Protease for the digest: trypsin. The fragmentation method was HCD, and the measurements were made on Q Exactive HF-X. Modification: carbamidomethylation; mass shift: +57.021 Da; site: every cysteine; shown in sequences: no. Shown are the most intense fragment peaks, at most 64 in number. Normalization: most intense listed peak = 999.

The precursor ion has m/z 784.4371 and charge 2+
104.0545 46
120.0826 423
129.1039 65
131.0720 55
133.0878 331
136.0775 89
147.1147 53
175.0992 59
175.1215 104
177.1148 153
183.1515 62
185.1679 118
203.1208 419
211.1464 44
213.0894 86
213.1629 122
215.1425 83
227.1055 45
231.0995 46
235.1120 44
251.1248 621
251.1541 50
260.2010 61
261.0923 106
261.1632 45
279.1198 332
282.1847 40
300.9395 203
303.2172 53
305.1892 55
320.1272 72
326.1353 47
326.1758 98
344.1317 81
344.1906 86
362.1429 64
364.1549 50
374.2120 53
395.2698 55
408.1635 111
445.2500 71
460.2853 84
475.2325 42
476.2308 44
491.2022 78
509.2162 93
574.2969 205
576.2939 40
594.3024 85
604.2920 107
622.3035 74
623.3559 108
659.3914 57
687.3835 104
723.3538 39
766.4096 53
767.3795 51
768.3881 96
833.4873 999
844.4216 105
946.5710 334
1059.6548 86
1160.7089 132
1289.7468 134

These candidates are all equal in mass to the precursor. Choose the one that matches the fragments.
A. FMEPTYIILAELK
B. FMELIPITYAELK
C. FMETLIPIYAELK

The answer is C, FMETLIPIYAELK. Ion types: b and y; matched: 7 for A, 7 for B and 11 for C.

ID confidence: firm, 99%
Annotation:
104.0545  imm. M
120.0826  imm. F
129.1039  y(1)-H2O
136.0775  imm. Y
147.1147  y(1)
183.1515  internal IP-CO
211.1464  internal IP
213.0894  internal ET-H2O
215.1425  internal TL
231.0995  internal ET
235.1120  internal YA
251.1248  a(2)
260.2010  y(2)
261.0923  internal ME
279.1198  b(2)
344.1317  internal MET-H2O
362.1429  internal MET
364.1549  internal YAE
374.2120  internal PIY
408.1635  b(3)
445.2500  internal PIYA
460.2853  y(4)
491.2022  b(4)-H2O
509.2162  b(4)
574.2969  internal PIYAE
594.3024  a(5)
604.2920  b(5)-H2O
622.3035  b(5)
623.3559  y(5)
687.3835  internal PIYAEL
833.4873  y(7)
946.5710  y(8)
1059.6548  y(9)
1160.7089  y(10)
1289.7468  y(11)